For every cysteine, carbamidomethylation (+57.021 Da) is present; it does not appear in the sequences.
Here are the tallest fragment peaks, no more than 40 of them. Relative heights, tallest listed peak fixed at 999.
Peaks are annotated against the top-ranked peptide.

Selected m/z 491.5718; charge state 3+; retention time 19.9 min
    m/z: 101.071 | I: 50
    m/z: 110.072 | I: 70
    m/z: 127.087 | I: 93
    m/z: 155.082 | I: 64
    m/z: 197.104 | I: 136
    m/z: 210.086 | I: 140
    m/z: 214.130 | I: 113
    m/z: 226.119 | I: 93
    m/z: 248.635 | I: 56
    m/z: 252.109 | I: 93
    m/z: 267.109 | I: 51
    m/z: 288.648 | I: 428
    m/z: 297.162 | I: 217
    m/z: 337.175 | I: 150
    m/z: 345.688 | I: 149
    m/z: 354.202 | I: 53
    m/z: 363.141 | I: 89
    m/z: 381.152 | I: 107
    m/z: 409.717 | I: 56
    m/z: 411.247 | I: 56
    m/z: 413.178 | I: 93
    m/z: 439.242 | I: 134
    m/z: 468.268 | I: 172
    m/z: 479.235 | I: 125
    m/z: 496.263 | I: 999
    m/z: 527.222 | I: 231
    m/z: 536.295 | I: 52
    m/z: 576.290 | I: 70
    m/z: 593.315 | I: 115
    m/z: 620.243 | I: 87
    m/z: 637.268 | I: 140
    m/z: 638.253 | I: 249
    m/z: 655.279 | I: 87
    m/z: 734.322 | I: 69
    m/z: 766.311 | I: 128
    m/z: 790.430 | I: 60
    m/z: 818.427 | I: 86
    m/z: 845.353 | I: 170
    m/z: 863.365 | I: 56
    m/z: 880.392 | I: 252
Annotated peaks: {"y3": 413.178, "y5": 527.222, "y6": 655.279, "y8": 880.392, "b2": 214.130, "b4": 439.242, "b5": 496.263, "b5++": 248.635, "b6": 593.315, "b6++": 297.162, "b7++": 345.688, "b8": 818.427, "b8++": 409.717, "y6-NH3": 638.253, "y7-NH3": 766.311, "y8-NH3": 863.365, "b2-NH3": 197.104, "b5-NH3": 479.235, "b6-NH3": 576.290, "b6-NH3++": 288.648, "b7-NH3++": 337.175, "a4": 411.247, "a5": 468.268, "a8": 790.430, "GP-CO internal": 127.087, "GP internal": 155.082, "PQ internal": 226.119, "GGH internal": 252.109, "HQ[+0.9840] internal": 267.109, "GGHQ[+0.9840] internal": 381.152, "imm Q": 101.071, "imm H": 110.072}
Best candidate: GRPQGPPQQGGHQ[+0.9840]Q
Chance of being right: 75%
Other possibilities: GRPQGPPQQGGHQQ[+0.9840], probability 25%
The site of the modification is ambiguous.
Protein's organism: Homo sapiens | Observed mass: 1471.694 Da

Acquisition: The sample was prepared from Homo sapiens. Experimental condition: material: stimulated saliva; extract: LysC and trypsin digest; method: nano-LC C18 reversed phase, Q Exactive HF, top12 DDA HCD. Fragmentation by HCD.